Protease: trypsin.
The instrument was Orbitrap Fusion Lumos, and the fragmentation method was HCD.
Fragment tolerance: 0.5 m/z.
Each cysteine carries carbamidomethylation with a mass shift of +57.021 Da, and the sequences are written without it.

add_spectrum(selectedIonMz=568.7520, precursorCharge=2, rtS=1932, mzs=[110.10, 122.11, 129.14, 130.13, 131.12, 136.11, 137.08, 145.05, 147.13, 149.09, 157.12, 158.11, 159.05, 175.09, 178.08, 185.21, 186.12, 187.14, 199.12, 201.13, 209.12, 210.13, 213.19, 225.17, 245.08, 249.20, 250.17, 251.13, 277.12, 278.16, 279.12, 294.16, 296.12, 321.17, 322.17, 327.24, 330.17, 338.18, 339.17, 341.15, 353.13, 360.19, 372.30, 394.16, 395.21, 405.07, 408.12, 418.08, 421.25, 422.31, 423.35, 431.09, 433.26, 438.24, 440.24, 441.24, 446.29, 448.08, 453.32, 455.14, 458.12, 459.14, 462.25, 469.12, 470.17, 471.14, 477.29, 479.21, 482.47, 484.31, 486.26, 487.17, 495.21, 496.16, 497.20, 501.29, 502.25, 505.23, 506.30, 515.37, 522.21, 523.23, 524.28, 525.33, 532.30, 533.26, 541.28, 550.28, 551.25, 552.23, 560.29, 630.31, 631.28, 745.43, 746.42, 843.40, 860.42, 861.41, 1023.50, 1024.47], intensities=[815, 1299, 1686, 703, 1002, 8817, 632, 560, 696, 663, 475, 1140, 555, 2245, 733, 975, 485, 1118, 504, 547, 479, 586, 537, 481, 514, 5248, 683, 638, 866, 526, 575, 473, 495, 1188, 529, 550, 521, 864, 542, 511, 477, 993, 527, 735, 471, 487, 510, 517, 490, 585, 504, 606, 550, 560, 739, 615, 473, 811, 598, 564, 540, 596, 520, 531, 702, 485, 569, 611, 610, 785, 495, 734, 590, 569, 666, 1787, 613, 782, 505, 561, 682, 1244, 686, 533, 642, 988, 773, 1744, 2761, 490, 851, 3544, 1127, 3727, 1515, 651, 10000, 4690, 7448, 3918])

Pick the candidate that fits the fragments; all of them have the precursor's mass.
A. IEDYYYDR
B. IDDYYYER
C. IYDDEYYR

Final answer: C, IYDDEYYR. Matches among the b and y ions: 4 for A, 4 for B and 9 for C.

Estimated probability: 0.99
Ions assigned: 175.09 = y1; 338.18 = y2; 501.29 = y3; 630.31 = y4; 745.43 = y5; 860.42 = y6; 1023.50 = y7; 277.12 = b2; 157.12 = y1-H2O; 158.11 = y1-NH3; 321.17 = y2-NH3; 843.40 = y6-NH3; 249.20 = a2; 136.11 = Y immonium; 502.25 = y3 iso1; 631.28 = y4 iso1; 746.42 = y5 iso1; 861.41 = y6 iso1; 1024.47 = y7 iso1